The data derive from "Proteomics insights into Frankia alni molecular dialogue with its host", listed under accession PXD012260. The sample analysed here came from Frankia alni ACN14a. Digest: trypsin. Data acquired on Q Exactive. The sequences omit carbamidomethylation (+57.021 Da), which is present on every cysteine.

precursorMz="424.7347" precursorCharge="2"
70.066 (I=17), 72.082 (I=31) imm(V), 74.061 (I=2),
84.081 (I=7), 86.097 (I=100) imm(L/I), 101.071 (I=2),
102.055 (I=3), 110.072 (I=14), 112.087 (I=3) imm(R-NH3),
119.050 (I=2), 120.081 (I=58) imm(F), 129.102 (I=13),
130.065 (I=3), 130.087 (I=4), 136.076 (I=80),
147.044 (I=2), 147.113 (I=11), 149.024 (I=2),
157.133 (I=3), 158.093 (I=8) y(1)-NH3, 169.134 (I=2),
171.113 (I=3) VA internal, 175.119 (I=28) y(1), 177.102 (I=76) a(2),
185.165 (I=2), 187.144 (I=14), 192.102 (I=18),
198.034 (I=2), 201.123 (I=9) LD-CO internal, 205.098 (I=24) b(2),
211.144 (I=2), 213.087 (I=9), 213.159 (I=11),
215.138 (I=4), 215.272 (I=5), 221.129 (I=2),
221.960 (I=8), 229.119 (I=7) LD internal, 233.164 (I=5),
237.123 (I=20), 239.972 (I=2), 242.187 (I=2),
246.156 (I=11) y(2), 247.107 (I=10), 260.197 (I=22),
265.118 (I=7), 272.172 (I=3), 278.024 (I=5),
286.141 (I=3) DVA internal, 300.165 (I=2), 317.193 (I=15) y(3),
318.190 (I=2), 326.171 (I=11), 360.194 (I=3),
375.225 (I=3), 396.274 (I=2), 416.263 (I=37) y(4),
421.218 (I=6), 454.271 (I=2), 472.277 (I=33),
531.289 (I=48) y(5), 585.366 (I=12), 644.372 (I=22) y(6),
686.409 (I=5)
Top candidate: GFLDVAAR
Confidence: 0.99
Chemical formula: C38H61N11O11
Calculated mass: 847.4552 Da
Share of listed intensity explained: 55%
Bond coverage: 6 of 7
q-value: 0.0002
From protein: DUF4139 domain-containing protein (FRAAL0646, Q0RSY4)
Location: 122-129